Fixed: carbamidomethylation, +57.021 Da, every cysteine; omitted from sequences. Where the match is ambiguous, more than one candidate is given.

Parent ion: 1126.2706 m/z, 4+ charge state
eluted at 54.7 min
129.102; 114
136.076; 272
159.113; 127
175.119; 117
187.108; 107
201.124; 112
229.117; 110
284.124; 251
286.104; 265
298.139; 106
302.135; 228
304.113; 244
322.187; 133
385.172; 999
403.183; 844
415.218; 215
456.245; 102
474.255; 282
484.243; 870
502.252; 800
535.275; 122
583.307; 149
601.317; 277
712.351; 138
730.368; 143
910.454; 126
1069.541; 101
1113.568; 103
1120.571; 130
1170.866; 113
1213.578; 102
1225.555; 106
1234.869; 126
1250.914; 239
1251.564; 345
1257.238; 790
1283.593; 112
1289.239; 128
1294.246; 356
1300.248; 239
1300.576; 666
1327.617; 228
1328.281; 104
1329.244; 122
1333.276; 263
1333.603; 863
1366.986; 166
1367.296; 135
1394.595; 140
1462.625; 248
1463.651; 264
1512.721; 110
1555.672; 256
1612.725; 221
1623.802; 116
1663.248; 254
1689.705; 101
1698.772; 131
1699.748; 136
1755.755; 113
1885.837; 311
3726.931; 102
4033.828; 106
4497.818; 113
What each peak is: 175.119 y1 | 535.275 y4 | 1463.651 y24^2 | 1367.296 y35^3 | 187.108 b2 | 302.135 b3 | 403.183 b4 | 502.252 b5 | 601.317 b6 | 730.368 b7 | 284.124 b3-H2O | 385.172 b4-H2O | 484.243 b5-H2O | 583.307 b6-H2O | 712.351 b7-H2O | 159.113 a2 | 474.255 a5 | 286.104 internal SDT-H2O | 304.113 internal SDT | 415.218 internal DTVV | 136.076 imm Y
Assignment: VSDTVVEPYN[Deamidated]ATLSVHQLIENADETFCIDNEALYDICSR [40%]; or VSDTVVEPYNATLSVHQLIENADETFCIDNEALYDICSR selected as M+1 [5%]
Measured neutral mass: 4501.053 Da

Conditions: This sample is of Homo sapiens origin. Cleaved with trypsin. The fragments were produced by HCD.